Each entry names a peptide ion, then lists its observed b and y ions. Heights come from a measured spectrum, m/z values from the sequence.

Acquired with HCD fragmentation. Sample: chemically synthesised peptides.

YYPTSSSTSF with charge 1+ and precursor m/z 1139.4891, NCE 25
BEGIN PEAKS
327.134 | 0.050 "b2"
424.187 | 0.030 "b3"
525.234 | 0.070 "b4"
612.266 | 0.070 "b5"
615.262 | 0.050 "y6"
699.298 | 0.050 "b6"
786.330 | 0.040 "b7"
813.362 | 1.000 "y8"
887.378 | 0.040 "b8"
974.410 | 0.040 "b9"
976.426 | 0.040 "y9"
END PEAKS

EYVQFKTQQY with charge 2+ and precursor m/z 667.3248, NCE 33
BEGIN PEAKS
182.081 | 0.182 "y1"
293.113 | 1.000 "b2"
310.140 | 0.143 "y2"
392.182 | 0.091 "b3"
438.198 | 0.039 "y3"
520.240 | 0.026 "b4"
539.246 | 0.039 "y4"
667.341 | 0.520 "y5"
814.409 | 0.403 "y6"
896.451 | 0.052 "b7"
942.468 | 0.182 "y7"
1024.510 | 0.065 "b8"
1041.536 | 0.104 "y8"
END PEAKS

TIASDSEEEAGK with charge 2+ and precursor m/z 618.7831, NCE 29
BEGIN PEAKS
204.134 | 0.020 "y2"
215.139 | 0.410 "b2"
275.171 | 0.040 "y3"
286.176 | 0.080 "b3"
404.214 | 0.020 "y4"
533.257 | 0.040 "y5"
662.299 | 0.010 "y6"
749.331 | 0.080 "y7"
864.358 | 0.090 "y8"
951.390 | 0.300 "y9"
1022.427 | 1.000 "y10"
END PEAKS

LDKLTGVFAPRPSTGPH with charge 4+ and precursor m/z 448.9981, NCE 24
BEGIN PEAKS
156.077 | 0.010 "y1"
229.118 | 0.020 "b2"
253.130 | 0.010 "y2"
283.484 | 0.040 "y8(3+)"
307.163 | 0.020 "y9(3+)"
314.687 | 0.020 "b6(2+)"
356.186 | 0.130 "y10(3+)"
357.213 | 0.020 "b3"
364.221 | 0.030 "b7(2+)"
424.722 | 0.950 "y8(2+)"
437.755 | 0.040 "b8(2+)"
460.241 | 0.470 "y9(2+)"
473.274 | 0.020 "b9(2+)"
514.288 | 0.010 "b15(3+)"
522.291 | 0.080 "y15(3+)"
533.775 | 1.000 "y10(2+)"
560.634 | 0.260 "y16(3+)"
571.345 | 0.030 "b5"
583.309 | 0.020 "y11(2+)"
595.283 | 0.020 "y6"
611.820 | 0.050 "y12(2+)"
628.366 | 0.180 "b6"
662.344 | 0.040 "y13(2+)"
718.886 | 0.030 "y14(2+)"
727.435 | 0.180 "b7"
848.437 | 0.020 "y8"
874.503 | 0.030 "b8"
END PEAKS

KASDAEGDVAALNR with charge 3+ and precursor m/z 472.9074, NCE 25
BEGIN PEAKS
175.119 | 0.030 "y1"
237.145 | 0.040 "y4(2+)"
272.664 | 0.070 "y5(2+)"
289.162 | 0.120 "y2"
301.643 | 0.030 "b6(2+)"
322.198 | 0.040 "y6(2+)"
330.153 | 0.020 "b7(2+)"
387.667 | 0.100 "b8(2+)"
402.198 | 0.020 "b4"
402.246 | 0.400 "y3"
437.201 | 0.070 "b9(2+)"
473.283 | 1.000 "y4"
544.320 | 0.880 "y5"
602.278 | 0.110 "b6"
643.389 | 0.070 "y6"
659.299 | 0.050 "b7"
758.416 | 0.020 "y7"
774.326 | 0.890 "b8"
815.437 | 0.040 "y8"
873.395 | 0.380 "b9"
944.432 | 0.100 "b10"
1015.469 | 0.040 "b11"
END PEAKS

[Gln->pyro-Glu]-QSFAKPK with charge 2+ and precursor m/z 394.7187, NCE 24
BEGIN PEAKS
147.113 | 0.140 "y1"
199.071 | 0.090 "b2"
222.152 | 0.010 "y4(2+)"
244.166 | 1.000 "y2"
295.687 | 0.410 "y5(2+)"
339.203 | 0.110 "y6(2+)"
346.140 | 0.330 "b3"
372.261 | 0.580 "y3"
417.177 | 0.150 "b4"
443.298 | 0.490 "y4"
545.272 | 0.050 "b5"
590.366 | 0.120 "y5"
642.325 | 0.080 "b6"
END PEAKS

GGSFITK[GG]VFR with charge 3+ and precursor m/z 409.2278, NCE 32
BEGIN PEAKS
115.050 | 0.190 "b2"
175.119 | 0.270 "y1"
202.082 | 0.100 "b3"
322.187 | 0.680 "y2"
332.200 | 0.080 "y4(2+)"
349.151 | 0.050 "b4"
382.724 | 0.230 "y5(2+)"
421.256 | 1.000 "y3"
439.266 | 0.090 "y6(2+)"
462.235 | 0.020 "b5"
556.317 | 0.020 "y8(2+)"
563.282 | 0.010 "b6"
663.394 | 0.340 "y4"
764.441 | 0.680 "y5"
877.525 | 0.190 "y6"
END PEAKS

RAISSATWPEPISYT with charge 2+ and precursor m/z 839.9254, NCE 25
BEGIN PEAKS
283.129 | 0.160 "y2"
341.230 | 0.030 "b3"
370.161 | 0.100 "y3"
437.233 | 0.120 "b8(2+)"
485.759 | 0.020 "b9(2+)"
515.294 | 0.020 "b5"
550.280 | 0.060 "b10(2+)"
580.298 | 0.560 "y5"
586.331 | 0.080 "b6"
598.807 | 0.190 "b11(2+)"
655.349 | 0.100 "b12(2+)"
687.378 | 0.200 "b7"
698.865 | 0.080 "b13(2+)"
709.340 | 0.020 "y6"
780.396 | 0.040 "b14(2+)"
806.393 | 0.430 "y7"
873.458 | 1.000 "b8"
970.510 | 0.030 "b9"
992.472 | 0.100 "y8"
1093.520 | 0.020 "y9"
1099.553 | 0.830 "b10"
1309.690 | 0.310 "b12"
1396.722 | 0.120 "b13"
END PEAKS

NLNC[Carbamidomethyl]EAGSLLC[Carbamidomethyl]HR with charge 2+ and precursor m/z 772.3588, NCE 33
BEGIN PEAKS
175.119 | 0.340 "y1"
228.134 | 0.590 "b2"
312.178 | 0.260 "y2"
342.177 | 0.170 "b3"
421.719 | 0.030 "y7(2+)"
457.237 | 0.020 "y8(2+)"
472.209 | 0.490 "y3"
502.208 | 0.100 "b4"
521.759 | 0.020 "y9(2+)"
585.293 | 0.330 "y4"
601.774 | 0.140 "y10(2+)"
631.250 | 0.050 "b5"
658.795 | 0.400 "y11(2+)"
698.377 | 0.250 "y5"
702.288 | 0.020 "b6"
715.337 | 0.110 "y12(2+)"
785.409 | 0.250 "y6"
842.430 | 0.990 "y7"
846.341 | 0.020 "b8"
913.467 | 1.000 "y8"
959.425 | 0.030 "b9"
1042.510 | 0.500 "y9"
1202.541 | 0.540 "y10"
1316.583 | 0.470 "y11"
1369.599 | 0.020 "b12"
END PEAKS

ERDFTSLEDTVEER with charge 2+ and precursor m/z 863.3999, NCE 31
BEGIN PEAKS
175.119 | 0.580 "y1"
286.151 | 0.150 "b2"
304.162 | 1.000 "y2"
401.178 | 0.260 "b3"
433.204 | 0.050 "y3"
597.767 | 0.030 "b10(2+)"
633.320 | 0.910 "y5"
649.294 | 0.040 "b5"
736.326 | 0.040 "b6"
748.347 | 0.220 "y6"
798.879 | 0.990 "y13(2+)"
849.410 | 0.040 "b7"
877.390 | 0.190 "y7"
978.453 | 0.150 "b8"
990.474 | 0.130 "y8"
1077.506 | 0.260 "y9"
1093.480 | 0.770 "b9"
1178.554 | 0.170 "y10"
1194.527 | 0.090 "b10"
1293.596 | 0.140 "b11"
1325.622 | 0.250 "y11"
1422.638 | 0.430 "b12"
1440.649 | 0.240 "y12"
1551.681 | 0.190 "b13"
END PEAKS

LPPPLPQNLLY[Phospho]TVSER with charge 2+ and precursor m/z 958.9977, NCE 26
BEGIN PEAKS
175.119 | 0.020 "y1"
211.144 | 0.110 "b2"
308.197 | 0.050 "b3"
391.194 | 0.020 "y3"
405.250 | 0.040 "b4"
518.334 | 0.100 "b5"
591.310 | 0.010 "y5"
700.334 | 0.020 "y11(2+)"
805.403 | 0.030 "y13(2+)"
834.339 | 0.010 "y6"
853.929 | 1.000 "y14(2+)"
902.456 | 0.620 "y15(2+)"
947.423 | 0.010 "y7"
1060.507 | 0.010 "y8"
1174.550 | 0.010 "y9"
1399.662 | 0.150 "y11"
1512.746 | 0.020 "y12"
1609.799 | 0.040 "y13"
1706.851 | 0.120 "y14"
END PEAKS

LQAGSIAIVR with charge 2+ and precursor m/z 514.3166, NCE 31
BEGIN PEAKS
175.119 | 0.050 "y1"
242.150 | 0.310 "b2"
274.187 | 0.030 "y2"
313.187 | 0.040 "b3"
387.271 | 0.030 "y3"
458.309 | 0.110 "y4"
571.393 | 0.050 "y5"
658.425 | 0.050 "y6"
715.446 | 0.280 "y7"
786.483 | 1.000 "y8"
914.542 | 0.030 "y9"
END PEAKS

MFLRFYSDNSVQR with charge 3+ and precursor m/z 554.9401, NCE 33
BEGIN PEAKS
175.119 | 0.160 "y1"
279.116 | 0.110 "b2"
303.178 | 0.170 "y2"
402.246 | 0.170 "y3"
489.278 | 0.240 "y4"
548.301 | 0.070 "b4"
603.321 | 0.310 "y5"
636.310 | 0.100 "y10(2+)"
692.852 | 0.740 "y11(2+)"
695.370 | 0.060 "b5"
718.348 | 0.160 "y6"
766.386 | 1.000 "y12(2+)"
805.380 | 0.180 "y7"
858.433 | 0.060 "b6"
945.465 | 0.030 "b7"
968.443 | 0.050 "y8"
1060.492 | 0.120 "b8"
1115.512 | 0.080 "y9"
1174.535 | 0.010 "b9"
END PEAKS